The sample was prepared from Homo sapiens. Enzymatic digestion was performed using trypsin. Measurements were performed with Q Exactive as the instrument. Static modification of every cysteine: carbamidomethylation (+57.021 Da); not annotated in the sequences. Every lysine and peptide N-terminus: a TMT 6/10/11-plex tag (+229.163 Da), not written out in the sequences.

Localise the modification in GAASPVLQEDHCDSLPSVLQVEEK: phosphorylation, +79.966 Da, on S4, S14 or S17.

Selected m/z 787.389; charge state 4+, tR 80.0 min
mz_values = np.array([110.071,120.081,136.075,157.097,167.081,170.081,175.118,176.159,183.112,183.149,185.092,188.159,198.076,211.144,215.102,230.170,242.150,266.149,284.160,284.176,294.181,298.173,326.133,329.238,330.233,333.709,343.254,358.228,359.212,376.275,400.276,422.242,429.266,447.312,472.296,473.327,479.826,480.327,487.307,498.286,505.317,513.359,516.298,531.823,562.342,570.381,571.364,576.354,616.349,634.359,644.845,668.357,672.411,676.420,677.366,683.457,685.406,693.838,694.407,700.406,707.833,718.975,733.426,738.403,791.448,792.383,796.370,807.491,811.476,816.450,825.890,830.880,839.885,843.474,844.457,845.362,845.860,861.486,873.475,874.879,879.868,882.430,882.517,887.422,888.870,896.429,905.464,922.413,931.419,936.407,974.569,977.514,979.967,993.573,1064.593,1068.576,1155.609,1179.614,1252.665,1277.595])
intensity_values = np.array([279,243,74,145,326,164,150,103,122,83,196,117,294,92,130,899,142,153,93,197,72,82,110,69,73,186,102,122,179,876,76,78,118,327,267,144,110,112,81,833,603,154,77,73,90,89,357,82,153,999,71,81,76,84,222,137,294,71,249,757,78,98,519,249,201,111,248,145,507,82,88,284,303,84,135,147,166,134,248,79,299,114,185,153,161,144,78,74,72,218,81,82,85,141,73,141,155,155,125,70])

The signal assigned to b6+ at 792.383, b13++ at 845.362 and b7+ at 905.464 is compatible with S4 and not with S14. On the basis of b6+ at 792.383, b13++ at 845.362 and b14++ at 888.870, the site that fits is S4, not S17. The location is S4: GAAS(+79.97)PVLQEDHCDSLPSVLQVEEK.

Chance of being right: 99%
Fragment ions: 110.071: immonium H, 230.170: tag ion, 266.149: internal PSV-H2O, 284.160: internal PSV, 298.173: internal SLP, 330.233: a2+, 358.228: b2+, 376.275: y1+, 422.242: y5-H2O++, 429.266: b3+, 487.307: y2-H2O+, 498.286: b4-H3PO4+, 505.317: y2+, 616.349: y3-H2O+, 634.359: y3+, 694.407: b6-H3PO4+, 707.833: b11++, 733.426: y4+, 792.383: b6+, 796.370: b13-H3PO4++, 807.491: b7-H3PO4+, 839.885: b14-H3PO4++, 843.474: y5-H2O+, 844.457: y5-NH3+, 845.362: b13++, 845.860: b13++ isotope, 861.486: y5+, 879.868: b14-H2O++, 888.870: b14++, 896.429: b15-H3PO4++, 905.464: b7+, 936.407: b15-H2O++, 974.569: y6+, 1064.593: b9-H3PO4+, 1179.614: b10-H3PO4+, 1277.595: b10+
Probably co-isolated: LGIYDADGDGDFDVDDAK (3+), giving 400.276: b2+, 447.312: y2+, 513.359: b3+, 562.342: y3+, 676.420: b4+, 677.366: y4+, 791.448: b5+, 977.514: b7+